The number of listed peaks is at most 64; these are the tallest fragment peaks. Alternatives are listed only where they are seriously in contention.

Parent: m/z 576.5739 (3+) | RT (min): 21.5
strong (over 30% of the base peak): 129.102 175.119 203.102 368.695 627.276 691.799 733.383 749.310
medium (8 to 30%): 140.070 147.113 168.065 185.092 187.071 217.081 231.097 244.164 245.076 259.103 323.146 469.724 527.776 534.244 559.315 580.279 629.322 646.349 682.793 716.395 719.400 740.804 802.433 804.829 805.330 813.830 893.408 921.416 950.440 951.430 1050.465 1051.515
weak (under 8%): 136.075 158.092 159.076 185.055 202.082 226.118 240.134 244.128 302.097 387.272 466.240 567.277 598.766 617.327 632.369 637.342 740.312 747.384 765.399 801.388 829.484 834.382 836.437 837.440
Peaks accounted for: 749.310 is y12++, 627.276 is y10++, 203.102 is a2, 691.799 is y11++, 368.695 is y5++, 175.119 is y1, 534.244 is y8++, 813.830 is y13++, 231.097 is b2, 682.793 is y11-H2O++, 921.416 is y7-NH3, 580.279 is y4, 245.076 is internal-ED, 805.330 is y13-H2O++ iso1, 469.724 is y7++, 740.804 is y12-NH3++, 1050.465 is y8-NH3, 217.081 is internal-ES, 804.829 is y13-H2O++, 187.071 is internal-EG, 159.076 is internal-EG-CO, 598.766 is y9++, 740.312 is y12-H2O++, 136.075 is imm. Y, 834.382 is y6-NH3, 302.097 is internal-DEG, 158.092 is y1-NH3, 466.240 is y3
Peptide call: TEDEGEESDRNYQR (0.99)
Modifications: none; Formula: C67H102N22O32; Theoretical neutral mass: 1726.7030 Da; Species: Mytilus edulis
Likely co-fragmented peptide: SNGC(+57.02)SSGDIVR, 2+, precursor 576.26. Ions: 202.082 is b2, 259.103 is b3, 387.272 is y3, 559.315 is y5, 646.349 is y6, 733.383 is y7, 893.408 is y8

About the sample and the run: The origin of the sample is Mytilus edulis. Sample details: material: digestive gland mitochondria; extract: phosphoprotein enrichment; treatment: hypoxia-reoxygenation (10 min anoxia, 15 min reoxygenation). Protease: trypsin. Mass spectrometer used: Q Exactive.